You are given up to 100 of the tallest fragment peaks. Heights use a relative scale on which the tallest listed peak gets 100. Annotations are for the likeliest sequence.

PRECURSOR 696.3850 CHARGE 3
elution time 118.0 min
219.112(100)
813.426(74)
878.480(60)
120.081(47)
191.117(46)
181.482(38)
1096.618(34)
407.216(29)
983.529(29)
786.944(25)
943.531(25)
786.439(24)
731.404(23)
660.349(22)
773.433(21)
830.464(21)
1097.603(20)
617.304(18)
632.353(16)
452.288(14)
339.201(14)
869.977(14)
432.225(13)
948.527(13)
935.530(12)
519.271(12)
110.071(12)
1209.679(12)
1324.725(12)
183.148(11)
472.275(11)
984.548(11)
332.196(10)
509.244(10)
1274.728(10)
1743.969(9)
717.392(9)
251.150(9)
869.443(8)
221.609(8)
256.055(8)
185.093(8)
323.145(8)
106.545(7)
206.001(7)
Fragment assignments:
y3+ +HIY: 432.225
y5+ +GQ: 617.304
y7+ +PV: 813.426
y7++: 407.216
y9+ +GL: 983.529
y10+ +L: 1096.618
y14++: 786.439
y16++ +PS: 878.480
b2+ +FA: 219.112
b3+ +L: 332.196
b12+: 1274.728
a2+: 191.117
int PS: 185.093
int HI: 251.150
int GQH: 323.145
int PVGQH: 519.271
int PVGQHI: 632.353
int PSPQHI: 660.349
imm H: 110.071
imm F: 120.081
y14++ 13C: 786.944
Best hit: FALPSPQHILGLPVGQHIY
Confidence: very high, 99%
Modified residues: none
Molecular formula: C100H151N25O24
Error: -1.5 ppm
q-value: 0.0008
Precursor neutral mass: 2086.133 Da

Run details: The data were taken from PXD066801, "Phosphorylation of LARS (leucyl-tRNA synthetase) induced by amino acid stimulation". The sample analysed here came from Homo sapiens. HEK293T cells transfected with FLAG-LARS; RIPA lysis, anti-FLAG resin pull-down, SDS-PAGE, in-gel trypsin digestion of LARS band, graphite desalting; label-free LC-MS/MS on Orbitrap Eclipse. Proteolysis was carried out with trypsin. The mass spectrometer used for acquisition was Orbitrap Eclipse.